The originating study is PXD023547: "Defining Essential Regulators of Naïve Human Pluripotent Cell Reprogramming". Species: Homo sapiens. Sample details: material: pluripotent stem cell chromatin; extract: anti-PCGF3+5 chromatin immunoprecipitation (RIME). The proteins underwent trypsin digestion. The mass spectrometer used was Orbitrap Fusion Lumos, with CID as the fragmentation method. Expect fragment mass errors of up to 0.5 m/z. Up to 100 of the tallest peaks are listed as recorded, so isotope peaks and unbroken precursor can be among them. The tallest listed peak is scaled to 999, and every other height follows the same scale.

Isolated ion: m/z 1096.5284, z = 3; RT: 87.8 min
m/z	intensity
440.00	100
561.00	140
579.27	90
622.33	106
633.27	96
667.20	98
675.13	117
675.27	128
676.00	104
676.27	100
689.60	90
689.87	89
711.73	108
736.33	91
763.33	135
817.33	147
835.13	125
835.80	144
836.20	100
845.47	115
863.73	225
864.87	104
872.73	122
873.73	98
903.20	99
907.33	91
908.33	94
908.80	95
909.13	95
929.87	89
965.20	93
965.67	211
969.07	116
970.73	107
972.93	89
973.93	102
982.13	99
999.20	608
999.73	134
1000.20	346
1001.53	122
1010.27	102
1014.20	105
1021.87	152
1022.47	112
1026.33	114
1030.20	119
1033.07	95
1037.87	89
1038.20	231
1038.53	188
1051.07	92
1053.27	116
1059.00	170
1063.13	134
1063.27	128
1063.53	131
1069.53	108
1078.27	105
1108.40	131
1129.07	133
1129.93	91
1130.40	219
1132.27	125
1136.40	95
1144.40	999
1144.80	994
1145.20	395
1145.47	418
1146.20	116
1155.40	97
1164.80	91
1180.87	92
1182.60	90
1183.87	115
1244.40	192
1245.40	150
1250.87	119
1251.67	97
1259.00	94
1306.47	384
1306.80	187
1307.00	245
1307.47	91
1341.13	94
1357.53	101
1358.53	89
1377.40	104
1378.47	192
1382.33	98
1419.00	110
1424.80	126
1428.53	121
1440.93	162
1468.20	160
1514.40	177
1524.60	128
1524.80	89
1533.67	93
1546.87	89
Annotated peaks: 561.00 y4, 675.27 y5, 999.20 y8, 1130.40 y9, 1244.40 y10, 1357.53 y11, 1378.47 b8, 689.87 b8 2+, 763.33 b9 2+, 1022.47 b13 2+, 1144.80 b15 2+, 1307.00 b18 2+, 1428.53 b20 2+, 1245.40 y10 M+1, 1358.53 y11 M+1
Proposed sequence: (tmtpro)-FNK(glut)EQQNAFYEILNMPNLNEEQR, 90%
Elemental formula: C138[13C]7H220N36[15N]2O47S
Mass error: -7.8 ppm
Matched intensity: 23%
Bond coverage: 9 of 22
Observed mass: 3286.563 Da
Peptide ends: one end was not made by the enzyme